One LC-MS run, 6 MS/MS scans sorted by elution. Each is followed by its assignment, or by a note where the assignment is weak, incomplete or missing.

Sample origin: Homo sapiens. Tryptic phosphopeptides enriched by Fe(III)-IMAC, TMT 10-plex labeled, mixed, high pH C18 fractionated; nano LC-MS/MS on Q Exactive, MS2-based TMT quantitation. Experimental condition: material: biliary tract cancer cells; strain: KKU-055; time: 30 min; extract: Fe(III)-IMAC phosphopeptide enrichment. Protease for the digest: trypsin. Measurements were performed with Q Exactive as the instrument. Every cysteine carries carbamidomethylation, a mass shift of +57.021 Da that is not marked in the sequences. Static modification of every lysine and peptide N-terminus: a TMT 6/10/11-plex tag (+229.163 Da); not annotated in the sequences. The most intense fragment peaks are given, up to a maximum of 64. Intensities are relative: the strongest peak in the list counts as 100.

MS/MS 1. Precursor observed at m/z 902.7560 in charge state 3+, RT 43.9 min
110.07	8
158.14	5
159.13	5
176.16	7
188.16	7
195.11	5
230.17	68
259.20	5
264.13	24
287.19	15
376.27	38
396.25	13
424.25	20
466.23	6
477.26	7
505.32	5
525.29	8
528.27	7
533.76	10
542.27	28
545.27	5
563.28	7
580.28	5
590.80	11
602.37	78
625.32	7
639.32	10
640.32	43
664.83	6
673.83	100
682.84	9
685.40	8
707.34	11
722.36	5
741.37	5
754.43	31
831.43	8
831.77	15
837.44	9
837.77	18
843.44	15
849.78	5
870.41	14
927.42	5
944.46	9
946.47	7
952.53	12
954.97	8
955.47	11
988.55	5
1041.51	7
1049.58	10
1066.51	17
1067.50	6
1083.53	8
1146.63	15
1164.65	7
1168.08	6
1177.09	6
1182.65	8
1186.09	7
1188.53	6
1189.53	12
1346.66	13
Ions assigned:
376.27,y1
505.32,y2
602.37,y3
287.19,b1
424.25,b2
525.29,b3
640.32,b4
741.37,b5
870.41,b6
1083.53,b8
542.27,b8^2
590.80,b9^2
639.32,b10^2
685.40,y4-98
1164.65,y9-98
1066.51,b8-17
533.76,b8-17^2
1346.66,b11-98
673.83,b11-98^2
722.36,b12-98^2
259.20,a1
396.25,a2
195.11,internal-PP
110.07,imm. H
230.17,intact tag
Matches:
1) GHTDTEGRPPS(+79.97)PPPTST(+79.97)PEK, probability 65%
2) GHTDTEGRPPS(+79.97)PPPT(+79.97)STPEK, probability 25%
3) GHTDTEGRPPS(+79.97)PPPTS(+79.97)TPEK, probability 10%
The fragments leave the site open.

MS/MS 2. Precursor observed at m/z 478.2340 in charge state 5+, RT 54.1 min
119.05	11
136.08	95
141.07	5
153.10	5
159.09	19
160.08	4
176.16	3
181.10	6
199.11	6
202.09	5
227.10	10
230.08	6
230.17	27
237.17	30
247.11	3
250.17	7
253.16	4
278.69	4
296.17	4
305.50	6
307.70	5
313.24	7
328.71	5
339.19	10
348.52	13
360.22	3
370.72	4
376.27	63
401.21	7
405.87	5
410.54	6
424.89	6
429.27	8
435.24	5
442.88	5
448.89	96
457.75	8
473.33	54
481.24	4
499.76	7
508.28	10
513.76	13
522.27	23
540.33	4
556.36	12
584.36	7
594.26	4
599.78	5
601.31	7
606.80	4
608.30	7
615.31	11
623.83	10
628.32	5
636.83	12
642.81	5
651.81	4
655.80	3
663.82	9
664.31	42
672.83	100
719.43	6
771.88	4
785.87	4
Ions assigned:
376.27,y1
473.33,y2
237.17,y2^2
328.71,b3^2
457.75,b5^2
305.50,b5^3
522.27,b6^2
348.52,b6^3
615.31,b7^2
410.54,b7^3
672.83,b8^2
448.89,b8^3
481.24,b9^3
785.87,b10^2
556.36,y3-98
278.69,y3-98^2
719.43,y4-98
360.22,y4-98^2
513.76,b6-17^2
606.80,b7-17^2
663.82,b8-18^2
664.31,b8-17^2
199.11,internal-PE-28
227.10,internal-PE
136.08,imm. Y
159.09,imm. W
230.17,intact tag
Matches:
1) RNREEEWDPEYT(+79.97)PK, probability 99%

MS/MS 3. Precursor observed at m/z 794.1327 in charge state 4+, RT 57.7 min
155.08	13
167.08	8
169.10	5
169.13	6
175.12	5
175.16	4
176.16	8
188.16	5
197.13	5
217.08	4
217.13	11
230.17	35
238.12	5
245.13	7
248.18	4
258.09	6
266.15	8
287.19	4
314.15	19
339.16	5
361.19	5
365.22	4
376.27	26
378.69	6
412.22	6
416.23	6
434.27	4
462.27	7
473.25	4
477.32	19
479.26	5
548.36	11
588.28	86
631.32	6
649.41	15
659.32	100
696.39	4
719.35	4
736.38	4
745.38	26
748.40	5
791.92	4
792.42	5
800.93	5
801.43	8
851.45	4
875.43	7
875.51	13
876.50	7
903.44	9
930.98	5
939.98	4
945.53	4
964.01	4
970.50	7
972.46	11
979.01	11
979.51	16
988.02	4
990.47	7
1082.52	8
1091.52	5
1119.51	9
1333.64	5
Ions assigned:
376.27,y1
477.32,y2
548.36,y3
649.41,y4
287.19,b1
416.23,b2
473.25,b3
588.28,b4
659.32,b5
903.44,b7
990.47,b8
1119.51,b9
800.93,y13-98^2
851.45,y14-98^2
979.01,y17-98^2
972.46,b8-18
631.32,a5
1091.52,a9
155.08,internal-PG
169.10,internal-AP
217.08,internal-SE
217.13,internal-PF-28
245.13,internal-PF
230.17,intact tag
801.43,y13-98^2 M+1
979.51,y17-98^2 M+1
Matches:
1) GEGDAPFSEPGTTSTQRPSS(+79.97)PETATK, probability 60%
2) GEGDAPFSEPGTTSTQRPS(+79.97)SPETATK, probability 15%
3) GEGDAPFSEPGTTS(+79.97)TQRPSSPETATK, probability 10%
4) GEGDAPFSEPGTTST(+79.97)QRPSSPETATK, probability 10%
The fragments leave the site open.

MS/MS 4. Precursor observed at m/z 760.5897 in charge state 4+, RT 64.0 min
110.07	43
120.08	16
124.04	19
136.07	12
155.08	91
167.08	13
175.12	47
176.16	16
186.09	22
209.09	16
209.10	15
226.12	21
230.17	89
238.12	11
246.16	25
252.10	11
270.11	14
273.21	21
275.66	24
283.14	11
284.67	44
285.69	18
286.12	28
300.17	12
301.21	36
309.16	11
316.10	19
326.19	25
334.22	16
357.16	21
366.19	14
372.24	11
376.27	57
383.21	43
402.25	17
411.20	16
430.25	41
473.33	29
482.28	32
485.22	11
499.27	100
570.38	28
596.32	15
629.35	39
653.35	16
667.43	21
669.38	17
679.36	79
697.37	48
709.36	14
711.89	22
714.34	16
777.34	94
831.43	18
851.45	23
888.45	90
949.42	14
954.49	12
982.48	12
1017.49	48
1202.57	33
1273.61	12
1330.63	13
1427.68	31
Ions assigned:
175.12,y1
246.16,y2
383.21,y3
482.28,y4
629.35,y5
831.43,y7
888.45,y8
1017.49,y9
1202.57,y11
1273.61,y12
1330.63,y13
1427.68,y14
714.34,y14^2
301.21,b1
430.25,b2
949.42,b7
366.19,y3-17
499.27,b3-98
596.32,b4-98
697.37,b5-98
777.34,b5-18
851.45,b7-98
273.21,a1
402.25,a2
155.08,internal-PG
186.09,internal-QG
209.10,internal-HA
226.12,internal-PGA
283.14,internal-PGAG
411.20,internal-PGAGQ
110.07,imm. H
120.08,imm. F
230.17,intact tag
Matches:
1) AES(+79.97)PTPGM(+15.99)AQGMEPGAGQEGAMFVHAR, probability 95%

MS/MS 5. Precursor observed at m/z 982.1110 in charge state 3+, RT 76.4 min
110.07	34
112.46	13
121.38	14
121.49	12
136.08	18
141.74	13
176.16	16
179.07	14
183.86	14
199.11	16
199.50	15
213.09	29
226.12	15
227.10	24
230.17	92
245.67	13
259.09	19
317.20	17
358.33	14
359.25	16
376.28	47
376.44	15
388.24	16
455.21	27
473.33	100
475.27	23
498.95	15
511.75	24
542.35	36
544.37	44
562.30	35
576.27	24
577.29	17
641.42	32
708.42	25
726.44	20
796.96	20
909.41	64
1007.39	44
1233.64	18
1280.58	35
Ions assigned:
376.28,y1
473.33,y2
317.20,b1
388.24,b2
475.27,b3
562.30,b4
1007.39,b7
359.25,y1-17
542.35,y3-98
726.44,y5-98
909.41,b7-98
1280.58,b10-98
199.11,internal-TP
213.09,internal-PD
259.09,internal-EE
136.08,imm. Y
230.17,intact tag
Matches:
1) SASSYS(+79.97)DIEEIATPDSSAPSS(+79.97)PK, probability 80%
2) SASS(+79.97)YSDIEEIATPDSSAPSS(+79.97)PK, probability 5%
The fragments leave the site open.

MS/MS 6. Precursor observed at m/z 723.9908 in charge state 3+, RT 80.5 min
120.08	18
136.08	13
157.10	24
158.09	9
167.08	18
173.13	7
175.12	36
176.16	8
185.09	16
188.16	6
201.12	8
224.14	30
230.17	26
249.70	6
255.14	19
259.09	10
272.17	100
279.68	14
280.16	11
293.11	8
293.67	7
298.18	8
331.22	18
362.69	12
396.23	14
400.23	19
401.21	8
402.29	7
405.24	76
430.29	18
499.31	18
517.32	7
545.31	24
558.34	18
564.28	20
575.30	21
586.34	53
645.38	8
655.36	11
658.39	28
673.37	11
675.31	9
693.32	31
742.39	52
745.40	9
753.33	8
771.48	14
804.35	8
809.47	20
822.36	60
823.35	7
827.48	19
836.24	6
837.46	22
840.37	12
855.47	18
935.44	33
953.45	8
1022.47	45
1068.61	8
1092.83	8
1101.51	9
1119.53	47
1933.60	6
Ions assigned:
175.12,y1
272.17,y2
401.21,y3
564.28,y4
693.32,y5
822.36,y6
935.44,y7
1022.47,y8
1119.53,y9
331.22,b1
430.29,b2
517.32,b3
158.09,y1-17
255.14,y2-17
675.31,y5-18
804.35,y6-18
1101.51,y9-18
499.31,b3-18
586.34,b4-98
673.37,b5-98
753.33,b5-18
840.37,b6-98
953.45,b7-98
402.29,a2
157.10,internal-PS-28
167.08,internal-PS-18
173.13,internal-SL-28
185.09,internal-PS
201.12,internal-SL
259.09,internal-EE
280.16,internal-LPS-18
293.11,internal-EY
298.18,internal-LPS
136.08,imm. Y
230.17,intact tag
Matches:
1) TVSS(+79.97)SS(+79.97)LPSLEEYEPR, probability 75%
2) TVS(+79.97)SSS(+79.97)LPSLEEYEPR, probability 10%
3) TVSS(+79.97)S(+79.97)SLPSLEEYEPR, probability 5%
The fragments leave the site open.